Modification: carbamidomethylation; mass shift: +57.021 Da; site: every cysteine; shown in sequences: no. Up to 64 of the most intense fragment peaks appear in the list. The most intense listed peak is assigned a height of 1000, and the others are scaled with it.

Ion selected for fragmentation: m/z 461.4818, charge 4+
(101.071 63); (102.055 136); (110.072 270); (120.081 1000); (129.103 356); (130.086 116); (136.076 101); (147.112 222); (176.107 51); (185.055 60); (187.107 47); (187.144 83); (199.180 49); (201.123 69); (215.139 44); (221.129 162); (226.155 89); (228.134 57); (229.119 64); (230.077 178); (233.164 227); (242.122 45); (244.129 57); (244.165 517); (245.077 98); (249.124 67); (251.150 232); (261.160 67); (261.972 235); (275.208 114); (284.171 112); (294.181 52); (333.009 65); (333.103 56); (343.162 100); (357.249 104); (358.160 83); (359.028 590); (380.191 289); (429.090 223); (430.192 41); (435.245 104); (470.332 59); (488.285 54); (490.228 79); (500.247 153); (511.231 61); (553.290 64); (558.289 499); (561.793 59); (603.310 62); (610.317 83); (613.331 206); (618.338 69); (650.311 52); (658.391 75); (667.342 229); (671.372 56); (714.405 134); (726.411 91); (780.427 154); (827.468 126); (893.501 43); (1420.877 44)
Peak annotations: 147.112 y1; 284.171 y2; 500.247 y4; 613.331 y5; 726.411 y6; 827.468 y7; 251.150 b2; 380.191 b3; 511.231 b4; 129.103 y1-H2O; 130.086 y1-NH3; 101.071 immonium Q; 102.055 immonium E; 110.072 immonium H; 120.081 immonium F
Best match: IHEMQETFTILSEHK [99%]
Modified residues: none
Calculated monoisotopic mass: 1841.8982 Da
Organism: Drosophila melanogaster
Precursor neutral mass: 1841.898 Da
Order not shown by the fragments: I1-H2, Q5-F8, S12-E13
Likely also present: FLDNLINYDKK [z=3] - 261.160 b2; 275.208 y2; 490.228 b4; 603.310 b5; 667.342 y5; 780.427 y6

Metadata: Sample origin: Drosophila melanogaster. Conditions of this sample: strain: w1118; material: sperm from seminal vesicles; time: 7 days old; medium: cornmeal medium. The digest was prepared with trypsin. MS/MS acquired on Q Exactive.